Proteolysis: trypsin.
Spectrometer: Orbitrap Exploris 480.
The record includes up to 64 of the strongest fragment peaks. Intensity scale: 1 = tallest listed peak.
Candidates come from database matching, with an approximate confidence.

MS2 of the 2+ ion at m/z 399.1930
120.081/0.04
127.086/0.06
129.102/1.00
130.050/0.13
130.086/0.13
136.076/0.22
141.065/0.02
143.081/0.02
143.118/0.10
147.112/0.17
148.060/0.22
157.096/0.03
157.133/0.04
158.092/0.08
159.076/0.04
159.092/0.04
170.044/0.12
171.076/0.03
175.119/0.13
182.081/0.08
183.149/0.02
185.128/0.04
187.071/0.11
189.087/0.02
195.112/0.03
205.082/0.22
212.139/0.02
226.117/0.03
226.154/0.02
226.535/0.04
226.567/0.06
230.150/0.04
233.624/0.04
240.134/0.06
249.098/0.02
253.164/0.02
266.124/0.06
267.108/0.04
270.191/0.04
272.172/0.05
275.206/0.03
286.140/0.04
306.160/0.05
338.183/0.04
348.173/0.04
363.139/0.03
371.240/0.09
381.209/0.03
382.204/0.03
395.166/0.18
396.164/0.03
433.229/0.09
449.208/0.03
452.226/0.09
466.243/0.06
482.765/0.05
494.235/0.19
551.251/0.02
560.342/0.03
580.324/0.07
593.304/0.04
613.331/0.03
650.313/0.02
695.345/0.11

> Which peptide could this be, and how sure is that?
AGHEVVGE
Match probability: 0.98

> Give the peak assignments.
y1: 148.06
y2: 205.08
b3: 266.12
b4: 395.17
b5: 494.24
b6: 593.30
y1-H2O: 130.05
y2-H2O: 187.07
y3-H2O: 286.14
a5: 466.24